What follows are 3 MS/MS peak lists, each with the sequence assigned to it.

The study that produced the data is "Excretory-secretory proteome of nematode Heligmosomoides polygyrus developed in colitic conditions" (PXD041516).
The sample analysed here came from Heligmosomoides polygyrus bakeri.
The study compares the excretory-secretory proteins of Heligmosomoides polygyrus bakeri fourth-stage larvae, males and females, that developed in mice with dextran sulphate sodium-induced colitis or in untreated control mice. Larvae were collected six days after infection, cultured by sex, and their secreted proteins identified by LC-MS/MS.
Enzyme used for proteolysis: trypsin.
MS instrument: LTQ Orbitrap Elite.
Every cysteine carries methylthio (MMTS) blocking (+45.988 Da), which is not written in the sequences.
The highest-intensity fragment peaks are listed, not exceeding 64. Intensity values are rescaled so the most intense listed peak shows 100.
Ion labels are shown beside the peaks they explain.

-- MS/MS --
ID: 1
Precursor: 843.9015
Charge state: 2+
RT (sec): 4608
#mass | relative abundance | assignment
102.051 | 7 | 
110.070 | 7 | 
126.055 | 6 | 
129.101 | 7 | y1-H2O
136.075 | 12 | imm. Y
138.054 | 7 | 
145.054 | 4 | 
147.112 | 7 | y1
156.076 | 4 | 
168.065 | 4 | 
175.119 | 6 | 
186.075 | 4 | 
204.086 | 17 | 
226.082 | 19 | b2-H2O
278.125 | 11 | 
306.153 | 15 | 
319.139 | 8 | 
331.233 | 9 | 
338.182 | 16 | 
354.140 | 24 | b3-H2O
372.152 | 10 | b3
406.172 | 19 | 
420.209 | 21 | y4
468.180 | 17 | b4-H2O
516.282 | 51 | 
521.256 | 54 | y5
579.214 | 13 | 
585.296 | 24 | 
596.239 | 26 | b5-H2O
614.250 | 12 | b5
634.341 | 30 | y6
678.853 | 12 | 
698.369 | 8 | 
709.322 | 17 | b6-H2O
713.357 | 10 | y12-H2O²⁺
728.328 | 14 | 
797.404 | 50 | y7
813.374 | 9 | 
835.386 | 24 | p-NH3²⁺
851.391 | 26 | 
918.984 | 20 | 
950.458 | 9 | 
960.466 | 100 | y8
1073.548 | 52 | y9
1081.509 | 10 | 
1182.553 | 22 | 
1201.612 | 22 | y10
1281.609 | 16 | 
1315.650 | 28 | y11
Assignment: ENQNQIYYITGESK
Chance of being right: 99%
Mass error: -0.7 ppm
Intensity explained: 59%
Backbone bonds with an ion: 9 of 13
Neutral mass: 1685.788 Da

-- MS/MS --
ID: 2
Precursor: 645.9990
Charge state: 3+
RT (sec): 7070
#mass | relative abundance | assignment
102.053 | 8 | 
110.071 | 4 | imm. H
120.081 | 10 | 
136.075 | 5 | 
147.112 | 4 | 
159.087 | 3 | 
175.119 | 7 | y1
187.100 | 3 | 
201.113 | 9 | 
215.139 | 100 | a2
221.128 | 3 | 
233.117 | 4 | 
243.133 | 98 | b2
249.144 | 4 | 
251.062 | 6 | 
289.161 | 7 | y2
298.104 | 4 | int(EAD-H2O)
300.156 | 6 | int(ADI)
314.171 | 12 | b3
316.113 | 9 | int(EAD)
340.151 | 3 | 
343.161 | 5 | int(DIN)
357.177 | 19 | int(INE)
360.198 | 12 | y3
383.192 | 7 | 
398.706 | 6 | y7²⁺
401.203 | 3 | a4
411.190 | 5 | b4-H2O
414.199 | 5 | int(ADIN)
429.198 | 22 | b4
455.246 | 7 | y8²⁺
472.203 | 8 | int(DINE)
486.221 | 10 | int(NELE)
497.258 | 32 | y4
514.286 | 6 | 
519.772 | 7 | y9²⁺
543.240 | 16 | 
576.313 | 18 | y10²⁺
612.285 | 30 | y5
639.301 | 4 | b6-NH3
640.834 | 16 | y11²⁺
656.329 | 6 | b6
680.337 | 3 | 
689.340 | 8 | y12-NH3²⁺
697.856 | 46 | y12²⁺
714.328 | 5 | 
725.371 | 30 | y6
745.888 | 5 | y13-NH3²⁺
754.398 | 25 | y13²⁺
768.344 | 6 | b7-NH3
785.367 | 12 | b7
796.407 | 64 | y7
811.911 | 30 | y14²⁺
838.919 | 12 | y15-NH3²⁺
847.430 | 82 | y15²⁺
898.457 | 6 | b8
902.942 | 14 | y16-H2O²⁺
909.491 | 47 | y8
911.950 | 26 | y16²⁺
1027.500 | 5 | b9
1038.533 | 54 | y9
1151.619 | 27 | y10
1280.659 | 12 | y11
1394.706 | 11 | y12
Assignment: LEADINELEIALDHANR
Chance of being right: 99%
Mass error: +2.8 ppm
Intensity explained: 91%
Backbone bonds with an ion: 16 of 16
Neutral mass: 1934.975 Da

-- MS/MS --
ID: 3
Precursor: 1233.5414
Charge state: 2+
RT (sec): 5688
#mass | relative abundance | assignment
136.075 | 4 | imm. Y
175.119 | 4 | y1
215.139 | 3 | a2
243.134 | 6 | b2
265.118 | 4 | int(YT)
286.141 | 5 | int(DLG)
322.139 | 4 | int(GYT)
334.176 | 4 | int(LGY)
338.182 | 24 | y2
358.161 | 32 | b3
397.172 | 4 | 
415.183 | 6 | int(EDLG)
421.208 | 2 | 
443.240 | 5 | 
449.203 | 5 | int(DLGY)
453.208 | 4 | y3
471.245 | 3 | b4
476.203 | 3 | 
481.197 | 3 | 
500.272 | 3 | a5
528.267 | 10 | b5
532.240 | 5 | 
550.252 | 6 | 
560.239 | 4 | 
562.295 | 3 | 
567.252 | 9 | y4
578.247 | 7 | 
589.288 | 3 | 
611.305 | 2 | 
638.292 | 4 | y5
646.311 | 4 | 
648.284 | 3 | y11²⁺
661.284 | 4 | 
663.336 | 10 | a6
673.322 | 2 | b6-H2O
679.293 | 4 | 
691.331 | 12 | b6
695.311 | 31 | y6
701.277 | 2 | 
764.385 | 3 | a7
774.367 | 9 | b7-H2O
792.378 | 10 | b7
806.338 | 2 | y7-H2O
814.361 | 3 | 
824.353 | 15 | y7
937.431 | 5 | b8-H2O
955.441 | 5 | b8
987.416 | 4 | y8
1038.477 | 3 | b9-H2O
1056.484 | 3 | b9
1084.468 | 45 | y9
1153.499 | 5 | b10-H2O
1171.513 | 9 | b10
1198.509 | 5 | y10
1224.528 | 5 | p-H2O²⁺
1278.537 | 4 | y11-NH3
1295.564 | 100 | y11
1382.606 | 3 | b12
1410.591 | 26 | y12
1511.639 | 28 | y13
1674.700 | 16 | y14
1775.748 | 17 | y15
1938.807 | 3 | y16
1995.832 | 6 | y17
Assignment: LEDLGYTYTDPNPYEGANDYR
Chance of being right: 99%
Mass error: +0.9 ppm
Intensity explained: 89%
Backbone bonds with an ion: 19 of 20
Neutral mass: 2465.068 Da